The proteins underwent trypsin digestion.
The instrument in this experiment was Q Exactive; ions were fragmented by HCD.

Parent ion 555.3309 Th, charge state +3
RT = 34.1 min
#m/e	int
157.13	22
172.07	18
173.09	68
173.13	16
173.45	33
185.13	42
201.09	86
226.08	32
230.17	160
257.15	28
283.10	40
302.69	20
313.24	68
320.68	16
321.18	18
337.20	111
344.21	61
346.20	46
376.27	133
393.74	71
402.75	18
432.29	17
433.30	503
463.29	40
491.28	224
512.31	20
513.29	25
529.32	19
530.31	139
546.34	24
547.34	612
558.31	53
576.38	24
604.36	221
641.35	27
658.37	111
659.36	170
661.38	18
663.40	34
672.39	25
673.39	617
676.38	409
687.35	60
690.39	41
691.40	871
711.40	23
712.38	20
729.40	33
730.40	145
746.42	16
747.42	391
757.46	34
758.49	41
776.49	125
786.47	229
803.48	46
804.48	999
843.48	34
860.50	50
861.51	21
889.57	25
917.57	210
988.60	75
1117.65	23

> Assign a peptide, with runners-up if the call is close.
#1 (+229.16)-NFLSLLAENGK(+229.16), firm

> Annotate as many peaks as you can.
157.13 is int. LA-CO | 172.07 is int. NG | 173.09 is int. AE-CO | 185.13 is int. LA | 201.09 is int. AE | 230.17 is cleaved tag | 344.21 is b1 | 376.27 is y1 | 433.30 is y2 | 463.29 is a2 | 491.28 is b2 | 530.31 is y3-NH3 | 547.34 is y3 | 576.38 is a3 | 604.36 is b3 | 658.37 is y4-H2O | 659.36 is y4-NH3 | 663.40 is a4 | 673.39 is b4-H2O | 676.38 is y4 | 691.40 is b4 | 729.40 is y5-H2O | 730.40 is y5-NH3 | 747.42 is y5 | 776.49 is a5 | 786.47 is b5-H2O | 804.48 is b5 | 843.48 is y6-NH3 | 860.50 is y6 | 889.57 is a6 | 917.57 is b6 | 988.60 is b7 | 1117.65 is b8

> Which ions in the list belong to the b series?
b1, b2, b3, b4, b5, b6, b7 and b8.

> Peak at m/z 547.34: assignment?
At m/z 547.34 the ion is y3, which denotes the last 3 residues (NGK), charge 1+.

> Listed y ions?
y1, y2, y3, y4, y5 and y6.